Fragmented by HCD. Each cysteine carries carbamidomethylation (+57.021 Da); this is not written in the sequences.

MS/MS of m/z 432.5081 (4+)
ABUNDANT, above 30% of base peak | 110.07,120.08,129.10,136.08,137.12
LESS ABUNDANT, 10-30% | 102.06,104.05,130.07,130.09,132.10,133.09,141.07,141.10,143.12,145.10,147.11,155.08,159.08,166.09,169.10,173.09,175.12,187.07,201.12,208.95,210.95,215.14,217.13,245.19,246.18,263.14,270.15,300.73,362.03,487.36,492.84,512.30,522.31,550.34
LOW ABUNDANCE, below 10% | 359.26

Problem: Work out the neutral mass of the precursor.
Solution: Evaluating 4 × (m/z − 1.00728) gives 1726.003 Da.

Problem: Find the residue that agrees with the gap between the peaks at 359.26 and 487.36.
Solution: The match is lysine (K): gap 128.10, residue mass 128.09.

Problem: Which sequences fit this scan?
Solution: PATATSVDLRDIKIVK
Match confidence: 0.99
Other contenders: nothing close

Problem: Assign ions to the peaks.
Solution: y1-18 = 129.10, y1-17 = 130.09, a2 = 141.10, y1 = 147.11, b2 = 169.10, y2 = 246.18, b3 = 270.15, y5^2 = 300.73, y3 = 359.26, y4 = 487.36, y8^2 = 492.84, y9^2 = 550.34

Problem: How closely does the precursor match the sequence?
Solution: The mass error is +2.5 ppm, as the calculated m/z is 432.5070.

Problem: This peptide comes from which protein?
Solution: T-complex protein 1 subunit delta (CCT4, P50991), residues 197 to 212.